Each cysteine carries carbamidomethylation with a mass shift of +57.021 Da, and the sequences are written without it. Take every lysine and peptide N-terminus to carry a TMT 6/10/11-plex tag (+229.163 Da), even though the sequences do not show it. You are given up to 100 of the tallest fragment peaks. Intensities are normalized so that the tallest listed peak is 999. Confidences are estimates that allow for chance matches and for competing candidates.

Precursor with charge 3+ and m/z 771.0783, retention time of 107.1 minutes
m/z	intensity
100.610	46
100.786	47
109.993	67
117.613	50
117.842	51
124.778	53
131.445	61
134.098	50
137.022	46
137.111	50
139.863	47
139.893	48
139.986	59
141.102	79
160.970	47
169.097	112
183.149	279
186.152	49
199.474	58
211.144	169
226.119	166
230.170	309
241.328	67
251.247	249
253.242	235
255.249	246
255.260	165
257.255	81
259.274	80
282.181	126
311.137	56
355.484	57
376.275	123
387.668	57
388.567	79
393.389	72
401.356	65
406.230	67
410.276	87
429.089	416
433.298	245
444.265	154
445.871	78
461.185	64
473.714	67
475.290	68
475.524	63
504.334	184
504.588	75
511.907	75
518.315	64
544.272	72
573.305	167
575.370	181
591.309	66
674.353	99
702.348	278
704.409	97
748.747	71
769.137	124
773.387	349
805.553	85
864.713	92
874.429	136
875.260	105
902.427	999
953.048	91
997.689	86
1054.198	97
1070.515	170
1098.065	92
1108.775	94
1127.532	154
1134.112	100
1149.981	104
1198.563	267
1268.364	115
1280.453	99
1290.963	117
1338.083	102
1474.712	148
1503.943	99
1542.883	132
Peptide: VDEEAEPAGAPLAQEAAGK
Estimated probability: 0.99
Mods: only the fixed ones | Monoisotopic mass: 2310.2109 Da | Mass error: +0.9 ppm | Intensity explained: 40% | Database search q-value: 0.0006 | Source protein: tRNA (cytosine(34)-C(5))-methyltransferase (A0A3Q2DII7) | Location: 413-431 | Neutral mass: 2310.213 Da | Residues whose order the peaks leave open: V1-D2, P7-A8, P11-Q14
Peak annotations: 376.275 [y1] | 433.298 [y2] | 504.334 [y3] | 575.370 [y4] | 704.409 [y5] | 444.265 [b2] | 573.305 [b3] | 702.348 [b4] | 773.387 [b5] | 902.427 [b6] | 1070.515 [b8] | 1127.532 [b9] | 1198.563 [b10] | 674.353 [a4] | 874.429 [a6] | 226.119 [internal-PAG] | 282.181 [internal-APL] | 230.170 [cleaved tag]

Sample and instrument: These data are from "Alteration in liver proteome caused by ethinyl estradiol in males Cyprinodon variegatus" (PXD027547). The sample was sourced from Cyprinodon variegatus. Sample details: run type: fraction series; material: liver; sex: male; TMT mix: 5 ethinyl estradiol 100 ng/L pools and 5 solvent control (DMSO) pools; time: 7 days exposure. Digestion of the proteins employed trypsin. The data come from LTQ Orbitrap Elite.